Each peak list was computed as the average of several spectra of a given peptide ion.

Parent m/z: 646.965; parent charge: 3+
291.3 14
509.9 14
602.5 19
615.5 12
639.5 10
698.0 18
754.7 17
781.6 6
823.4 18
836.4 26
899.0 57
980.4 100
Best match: (+144.10)-FLC(+57.02)PC(+57.02)HGSQYNAQGR (very likely, 90%)
PTMs: an iTRAQ 4-plex tag on the N-terminus, carbamidomethylation on C3 and carbamidomethylation on C5
Monoisotopic mass: 1937.8747 Da
Bonds covered: 5 of 14
Protein: Cytochrome b6-f complex iron-sulfur subunit, chloroplastic (petC, Q9ZR03)
Peak identities:
| m/z | ion |
|---|---|
| 639.5 | y(11)++ |
| 698.0 | b(10)++ |
| 754.7 | b(11)++ |
| 781.6 | b(12)-H2O++ |
| 836.4 | y(7) |
| 980.4 | y(9) |

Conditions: The biological material was derived from Arabidopsis thaliana. MS/MS fragmentation: CID. The fragment scans are low resolution (about ±0.5 m/z).